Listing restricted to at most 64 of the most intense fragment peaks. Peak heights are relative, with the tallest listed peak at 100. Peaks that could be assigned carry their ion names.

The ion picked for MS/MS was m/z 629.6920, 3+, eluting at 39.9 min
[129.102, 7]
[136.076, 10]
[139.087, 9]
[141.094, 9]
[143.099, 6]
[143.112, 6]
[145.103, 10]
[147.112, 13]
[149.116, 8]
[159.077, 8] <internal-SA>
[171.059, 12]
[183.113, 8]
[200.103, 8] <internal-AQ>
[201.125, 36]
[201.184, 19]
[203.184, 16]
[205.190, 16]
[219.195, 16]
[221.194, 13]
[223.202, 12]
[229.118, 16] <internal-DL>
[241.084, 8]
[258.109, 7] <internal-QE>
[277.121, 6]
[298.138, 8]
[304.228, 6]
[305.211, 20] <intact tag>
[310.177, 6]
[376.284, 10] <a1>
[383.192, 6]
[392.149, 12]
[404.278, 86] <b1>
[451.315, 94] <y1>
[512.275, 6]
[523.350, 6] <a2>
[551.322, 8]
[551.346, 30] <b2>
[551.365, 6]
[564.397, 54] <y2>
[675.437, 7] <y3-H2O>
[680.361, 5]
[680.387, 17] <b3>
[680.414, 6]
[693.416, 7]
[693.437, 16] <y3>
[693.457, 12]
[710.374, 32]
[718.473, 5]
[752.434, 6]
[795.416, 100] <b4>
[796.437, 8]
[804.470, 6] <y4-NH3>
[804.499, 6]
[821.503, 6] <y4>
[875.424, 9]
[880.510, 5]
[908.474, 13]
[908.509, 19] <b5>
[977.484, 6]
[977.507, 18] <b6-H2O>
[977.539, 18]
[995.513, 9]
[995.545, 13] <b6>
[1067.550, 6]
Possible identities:
- (itraq8)-VFEDLSAQELK(itraq8): almost certain, 99%
Modified residues: an iTRAQ 8-plex tag on the N-terminus and an iTRAQ 8-plex tag on K11; Precursor error: -3.6 ppm; Bond coverage: 10 of 10; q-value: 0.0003; Source protein: Amine oxidase (AOC1, A0ABI7XRB1); Observed mass: 1886.054 Da; Residues the ladder does not order: none

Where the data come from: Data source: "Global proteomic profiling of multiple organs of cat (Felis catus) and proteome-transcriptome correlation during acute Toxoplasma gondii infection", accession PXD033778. Species sampled: Felis catus. Recorded for this sample: time: 7 days post-infection. The digest was prepared with trypsin. The experiment used TripleTOF 5600 as its mass spectrometer.